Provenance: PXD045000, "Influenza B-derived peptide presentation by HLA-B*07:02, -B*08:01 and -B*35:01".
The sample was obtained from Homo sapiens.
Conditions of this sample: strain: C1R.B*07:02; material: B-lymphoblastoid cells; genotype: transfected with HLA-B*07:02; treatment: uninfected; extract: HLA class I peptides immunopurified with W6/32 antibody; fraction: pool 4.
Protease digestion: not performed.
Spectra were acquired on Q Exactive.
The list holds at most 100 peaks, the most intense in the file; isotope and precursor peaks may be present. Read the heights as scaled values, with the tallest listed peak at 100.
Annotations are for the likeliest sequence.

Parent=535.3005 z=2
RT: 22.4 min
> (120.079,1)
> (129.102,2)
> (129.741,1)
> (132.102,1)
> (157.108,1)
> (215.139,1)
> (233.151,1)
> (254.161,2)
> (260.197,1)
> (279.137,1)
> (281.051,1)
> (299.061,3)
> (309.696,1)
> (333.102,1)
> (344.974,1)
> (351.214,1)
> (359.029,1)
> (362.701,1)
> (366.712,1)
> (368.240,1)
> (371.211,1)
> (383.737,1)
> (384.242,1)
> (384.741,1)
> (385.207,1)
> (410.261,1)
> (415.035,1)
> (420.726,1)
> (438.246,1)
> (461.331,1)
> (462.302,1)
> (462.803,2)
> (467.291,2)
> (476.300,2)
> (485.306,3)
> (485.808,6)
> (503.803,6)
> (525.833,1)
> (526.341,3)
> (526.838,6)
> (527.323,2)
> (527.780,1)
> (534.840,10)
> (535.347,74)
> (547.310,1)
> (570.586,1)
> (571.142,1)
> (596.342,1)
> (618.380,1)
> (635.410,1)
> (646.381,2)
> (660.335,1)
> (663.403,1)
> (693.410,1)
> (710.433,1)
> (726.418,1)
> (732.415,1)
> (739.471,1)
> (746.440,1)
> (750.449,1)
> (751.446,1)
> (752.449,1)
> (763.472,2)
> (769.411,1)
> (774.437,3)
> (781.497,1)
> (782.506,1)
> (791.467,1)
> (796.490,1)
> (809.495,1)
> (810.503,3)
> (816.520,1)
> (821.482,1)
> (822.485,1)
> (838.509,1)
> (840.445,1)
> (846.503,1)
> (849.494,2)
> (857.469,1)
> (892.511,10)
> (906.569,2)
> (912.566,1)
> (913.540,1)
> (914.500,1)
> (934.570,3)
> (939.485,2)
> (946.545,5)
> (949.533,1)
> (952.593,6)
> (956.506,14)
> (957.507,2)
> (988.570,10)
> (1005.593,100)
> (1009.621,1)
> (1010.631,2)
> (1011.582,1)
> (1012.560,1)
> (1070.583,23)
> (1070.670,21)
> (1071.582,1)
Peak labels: y1 +I (132.102); y2 +M[Oxidation] (279.137); y6 (660.335); b2 +RP (254.161); b3 +R (410.261); b6 +PGV (663.403); b7 +Q (791.467); y2-CH4SO (215.139); y6-CH4SO (596.342); y8-CH4SO (849.494); b5-NH3 (547.310); b6-NH3 (646.381); b7-NH3 (774.437); a6 (635.410); a7 (763.472)
Proposed sequence: RPRPGVQM[Oxidation]I (90%)
Elemental formula: C45H80N16O12S
Precursor error: +0.2 ppm
Matched intensity: 5%
Backbone bonds with an ion: 5 of 8
Protein match: PH-interacting protein (PHIP, Q8WWQ0)
Protein positions: 317-325
Organism: Homo sapiens
Measured neutral mass: 1068.586 Da
Order taken from the database: R1-P2, P4-V6